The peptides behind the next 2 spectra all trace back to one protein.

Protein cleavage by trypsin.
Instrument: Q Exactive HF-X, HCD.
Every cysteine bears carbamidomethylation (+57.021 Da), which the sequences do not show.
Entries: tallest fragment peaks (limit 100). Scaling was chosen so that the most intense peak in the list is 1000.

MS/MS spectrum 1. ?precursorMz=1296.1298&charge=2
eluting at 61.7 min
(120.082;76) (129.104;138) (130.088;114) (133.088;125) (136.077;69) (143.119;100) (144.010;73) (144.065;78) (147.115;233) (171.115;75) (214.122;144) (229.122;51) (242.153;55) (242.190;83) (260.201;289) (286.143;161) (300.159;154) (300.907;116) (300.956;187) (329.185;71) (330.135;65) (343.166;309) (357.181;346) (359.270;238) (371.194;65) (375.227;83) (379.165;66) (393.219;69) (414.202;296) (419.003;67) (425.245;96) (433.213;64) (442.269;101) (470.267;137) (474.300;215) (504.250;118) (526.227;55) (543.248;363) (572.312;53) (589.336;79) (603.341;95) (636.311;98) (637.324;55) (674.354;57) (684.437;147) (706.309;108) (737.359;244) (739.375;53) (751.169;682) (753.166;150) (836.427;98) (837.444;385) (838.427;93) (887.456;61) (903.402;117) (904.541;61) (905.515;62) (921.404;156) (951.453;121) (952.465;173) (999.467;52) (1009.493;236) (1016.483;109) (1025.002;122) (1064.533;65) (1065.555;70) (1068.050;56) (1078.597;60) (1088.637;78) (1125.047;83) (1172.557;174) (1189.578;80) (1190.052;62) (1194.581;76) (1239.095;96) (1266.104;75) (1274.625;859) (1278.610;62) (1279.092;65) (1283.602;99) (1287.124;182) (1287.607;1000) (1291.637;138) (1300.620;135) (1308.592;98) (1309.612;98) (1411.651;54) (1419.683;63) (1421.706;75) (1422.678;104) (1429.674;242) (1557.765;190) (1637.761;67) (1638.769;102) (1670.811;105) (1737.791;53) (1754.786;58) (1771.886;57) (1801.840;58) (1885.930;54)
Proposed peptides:
  [+43.0058]-AVEAEYNTLKEQYGDSFEDVLK, 0.90
Annotation:
| m/z | ion |
|---|---|
| 120.082 | immonium F |
| 129.104 | y1-H2O |
| 130.088 | y1-NH3 |
| 136.077 | immonium Y |
| 147.115 | y1 |
| 214.122 | b2 |
| 229.122 | int VE |
| 242.190 | y2-H2O |
| 260.201 | y2 |
| 300.159 | int VEA |
| 329.185 | int NTL |
| 330.135 | int EAE |
| 343.166 | b3 |
| 359.270 | y3 |
| 379.165 | int YNT |
| 414.202 | b4 |
| 474.300 | y4 |
| 543.248 | b5 |
| 603.341 | y5 |
| 637.324 | b11-H2O^2 |
| 706.309 | b6 |
| 837.444 | y7 |
| 903.402 | b8-H2O |
| 921.404 | b8 |
| 952.465 | y8 |
| 1009.493 | y9 |
| 1016.483 | b9-H2O |
| 1025.002 | y17^2 |
| 1125.047 | y19^2 |
| 1172.557 | y10 |
| 1189.578 | y20^2 |
| 1239.095 | y21^2 |
| 1274.625 | b11-NH3 |
| 1283.602 | y11-NH3 |
| 1287.124 | precursor-H2O^2 |
| 1287.607 | precursor-NH3^2 |
| 1291.637 | b11 |
| 1300.620 | y11 |
| 1411.651 | y12-H2O |
| 1419.683 | b12 |
| 1429.674 | y12 |
| 1557.765 | y13 |
| 1670.811 | y14 |
| 1737.791 | b15-NH3 |
| 1754.786 | b15 |
| 1771.886 | y15 |
| 1885.930 | y16 |

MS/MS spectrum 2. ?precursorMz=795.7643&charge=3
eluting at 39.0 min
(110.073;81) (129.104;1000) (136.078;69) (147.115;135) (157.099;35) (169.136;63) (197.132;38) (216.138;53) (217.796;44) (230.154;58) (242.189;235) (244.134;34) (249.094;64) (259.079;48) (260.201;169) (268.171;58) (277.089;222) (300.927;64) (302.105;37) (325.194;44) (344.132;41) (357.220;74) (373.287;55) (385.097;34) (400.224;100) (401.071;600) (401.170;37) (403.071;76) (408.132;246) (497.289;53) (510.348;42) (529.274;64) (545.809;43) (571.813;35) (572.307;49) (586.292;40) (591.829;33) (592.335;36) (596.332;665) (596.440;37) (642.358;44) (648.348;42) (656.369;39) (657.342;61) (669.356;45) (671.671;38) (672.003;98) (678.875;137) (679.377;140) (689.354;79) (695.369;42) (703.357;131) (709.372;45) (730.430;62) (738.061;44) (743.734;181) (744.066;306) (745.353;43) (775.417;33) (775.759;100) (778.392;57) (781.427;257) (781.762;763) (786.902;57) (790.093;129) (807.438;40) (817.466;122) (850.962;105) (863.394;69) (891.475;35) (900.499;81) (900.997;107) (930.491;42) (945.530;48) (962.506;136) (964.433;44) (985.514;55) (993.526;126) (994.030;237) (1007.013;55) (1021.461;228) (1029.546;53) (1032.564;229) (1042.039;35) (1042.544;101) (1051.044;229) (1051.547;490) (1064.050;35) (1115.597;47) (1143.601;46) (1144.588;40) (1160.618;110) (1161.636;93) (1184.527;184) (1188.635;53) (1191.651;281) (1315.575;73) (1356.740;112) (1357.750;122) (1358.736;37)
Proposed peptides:
  [+43.0058]-LKDGEVSKEPVQSQSGYHIIK, 0.85
Annotation:
| m/z | ion |
|---|---|
| 110.073 | immonium H |
| 129.104 | a1 |
| 136.078 | immonium Y |
| 147.115 | y1 |
| 157.099 | b1 |
| 242.189 | y2-H2O |
| 260.201 | y2 |
| 268.171 | b2-NH3 |
| 325.194 | int PVQ |
| 373.287 | y3 |
| 400.224 | b3 |
| 401.170 | int DGEV |
| 510.348 | y4 |
| 571.813 | y10-H2O^2 |
| 572.307 | y10-NH3^2 |
| 586.292 | b5 |
| 678.875 | y12^2 |
| 679.377 | y12^2 isotope |
| 730.430 | y6 |
| 743.734 | y20^3 |
| 744.066 | y20^3 isotope |
| 790.093 | precursor-NH3^3 |
| 807.438 | y14^2 |
| 817.466 | y7 |
| 850.962 | y15^2 |
| 900.499 | y16^2 |
| 900.997 | y16^2 isotope |
| 945.530 | y8 |
| 993.526 | y18^2 |
| 994.030 | y18^2 isotope |
| 1007.013 | b18^2 |
| 1029.546 | b9 |
| 1032.564 | y9 |
| 1042.039 | y19-H2O^2 |
| 1042.544 | y19-NH3^2 |
| 1051.044 | y19^2 |
| 1051.547 | y19^2 isotope |
| 1143.601 | y10-NH3 |
| 1160.618 | y10 |
| 1356.740 | y12 |
| 1357.750 | y12 isotope |

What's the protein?
Foldase protein PrsA (prsA, A0AAW9K2S6, Carnobacterium maltaromaticum).

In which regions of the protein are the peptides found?
AVEAEYNTLKEQYGDSFEDVLK (74-95), LKDGEVSKEPVQSQSGYHIIK (206-226).

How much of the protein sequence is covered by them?
14% of the protein: 43 of 299 residues.